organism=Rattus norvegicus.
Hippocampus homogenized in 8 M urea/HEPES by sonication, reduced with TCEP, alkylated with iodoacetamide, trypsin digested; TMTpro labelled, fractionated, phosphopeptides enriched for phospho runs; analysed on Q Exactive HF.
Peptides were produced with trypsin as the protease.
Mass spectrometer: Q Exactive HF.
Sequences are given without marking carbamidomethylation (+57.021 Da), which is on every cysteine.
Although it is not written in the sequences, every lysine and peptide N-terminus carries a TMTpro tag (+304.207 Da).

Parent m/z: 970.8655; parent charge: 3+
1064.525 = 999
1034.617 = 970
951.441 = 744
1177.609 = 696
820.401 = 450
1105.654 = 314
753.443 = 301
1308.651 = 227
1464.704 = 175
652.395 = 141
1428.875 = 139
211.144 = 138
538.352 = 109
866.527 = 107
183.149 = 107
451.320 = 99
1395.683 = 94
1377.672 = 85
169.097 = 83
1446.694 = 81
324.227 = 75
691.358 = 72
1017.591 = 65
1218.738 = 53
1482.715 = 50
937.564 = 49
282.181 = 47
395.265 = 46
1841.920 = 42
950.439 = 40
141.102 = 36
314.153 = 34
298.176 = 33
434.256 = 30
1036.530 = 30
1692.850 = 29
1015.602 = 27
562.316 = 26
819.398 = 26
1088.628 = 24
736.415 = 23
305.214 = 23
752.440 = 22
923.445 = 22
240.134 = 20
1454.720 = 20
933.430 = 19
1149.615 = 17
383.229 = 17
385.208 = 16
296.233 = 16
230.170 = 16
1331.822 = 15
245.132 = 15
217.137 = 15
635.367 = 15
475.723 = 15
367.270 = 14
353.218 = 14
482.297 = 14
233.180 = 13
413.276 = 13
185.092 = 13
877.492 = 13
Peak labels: b6 = 1064.525, y7 = 1034.617, b5 = 951.441, b7 = 1177.609, b4 = 820.401, y8 = 1105.654, y4 = 753.443, b8 = 1308.651, b10-H2O = 1464.704, y3 = 652.395, y11 = 1428.875, int(PL) = 211.144, y2 = 538.352, y5 = 866.527, int(PL-CO) = 183.149, y1 = 451.320, b9 = 1395.683, b9-H2O = 1377.672, int(AP) = 169.097, int(PLI) = 324.227, b3 = 691.358, y7-NH3 = 1017.591, y9 = 1218.738, b10 = 1482.715, y6 = 937.564, int(IAP) = 282.181, int(PLIA) = 395.265, int(AP-CO) = 141.102, int(SPL) = 298.176, b1 = 434.256, a6 = 1036.530, b12 = 1692.850, b2 = 562.316, y8-NH3 = 1088.628, y4-NH3 = 736.415, tag ion = 305.214, a5 = 923.445, int(APA) = 240.134, a10 = 1454.720, b5-H2O = 933.430, a7 = 1149.615, int(PAIT) = 383.229, int(SSPL) = 385.208, y10 = 1331.822, int(ML) = 245.132, int(ML-CO) = 217.137, y3-NH3 = 635.367, int(IAPA) = 353.218, int(SP) = 185.092
Candidate: EQEEMLLMSSPLIAPAITNSK, 99%
Molecular formula: C115[13C]14H218N26[15N]4O40S2 | Monoisotopic mass: 2909.5739 Da | Error: +0.3 ppm | Share of listed intensity explained: 95% | Bond coverage: 20 of 20 | Neutral mass: 2909.575 Da | Stretches of unproven order: none